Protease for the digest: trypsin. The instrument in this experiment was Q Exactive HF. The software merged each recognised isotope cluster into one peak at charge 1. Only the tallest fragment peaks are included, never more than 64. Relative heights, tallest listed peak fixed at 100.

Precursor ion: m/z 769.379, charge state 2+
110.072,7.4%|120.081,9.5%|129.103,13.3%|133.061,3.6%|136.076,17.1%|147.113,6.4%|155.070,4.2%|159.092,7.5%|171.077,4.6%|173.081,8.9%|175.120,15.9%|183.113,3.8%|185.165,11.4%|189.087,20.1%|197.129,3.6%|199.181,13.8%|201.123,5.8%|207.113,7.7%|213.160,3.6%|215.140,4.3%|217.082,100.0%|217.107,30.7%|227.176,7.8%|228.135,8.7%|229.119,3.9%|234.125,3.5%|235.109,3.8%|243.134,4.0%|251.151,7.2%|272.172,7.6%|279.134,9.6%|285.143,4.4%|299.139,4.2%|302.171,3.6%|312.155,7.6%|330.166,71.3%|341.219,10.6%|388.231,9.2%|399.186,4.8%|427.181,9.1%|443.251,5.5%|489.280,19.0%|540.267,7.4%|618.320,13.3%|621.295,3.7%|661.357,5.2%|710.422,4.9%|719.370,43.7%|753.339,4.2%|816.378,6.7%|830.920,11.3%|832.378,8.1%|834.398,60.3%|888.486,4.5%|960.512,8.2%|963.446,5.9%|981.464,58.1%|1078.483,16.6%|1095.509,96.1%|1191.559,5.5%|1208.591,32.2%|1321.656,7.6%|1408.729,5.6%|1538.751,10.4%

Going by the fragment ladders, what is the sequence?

From precursor m/z 769.379 and charge 2+, the neutral mass comes to 1536.743 Da.

Reading the y ions from the C-terminus, with water plus a proton (19.018) as the start:
y1 175.120: +156.102 = R
y ion 388.231: +213.111 = a mass that would fit G + R, or N + V
y ion 489.280: +101.049 = T
y ion 618.320: +129.040 = E
y ion 719.370: +101.050 = T
y ion 834.398: +115.028 = D
y ion 981.464: +147.066 = F
y ion 1095.509: +114.045 = N
y ion 1208.591: +113.082 = L/I
What remains between the final y ion and the whole peptide (MH+)? 329.16 = unidentified residues

b-ion ladder, read starting at the N-terminus, from a single proton (1.007):
b2 217.082: +216.075 = a mass that would fit D + T, or E + S
b3 330.166: +113.084 = L/I
b4 443.251: +113.085 = L/I

Combined: <216.075>LLNFDTET<213.111>R. These steps give only the mass of each gap. Mass does not tell L from I, so L stands for either.

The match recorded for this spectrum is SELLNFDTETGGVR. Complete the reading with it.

SE weighs 216.075, for the gap of 216.075.
GGV weighs 213.111, for the gap of 213.111.
The peptide's calculated mass is 1536.742 Da.

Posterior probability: 99%
Identified fragments: 120.081 -> immonium F, 175.120 -> y1, 189.087 -> a2, 199.181 -> LL-28 internal, 215.140 -> EL-28 internal, 217.082 -> b2, 227.176 -> LL internal, 228.135 -> LN internal, 243.134 -> EL internal, 302.171 -> a3, 312.155 -> b3-18, 330.166 -> b3, 341.219 -> LLN internal, 388.231 -> y4, 443.251 -> b4, 489.280 -> y5, 540.267 -> b5-17, 618.320 -> y6, 719.370 -> y7, 834.398 -> y8, 963.446 -> y9-18, 981.464 -> y9, 1078.483 -> y10-17, 1095.509 -> y10, 1191.559 -> y11-17, 1208.591 -> y11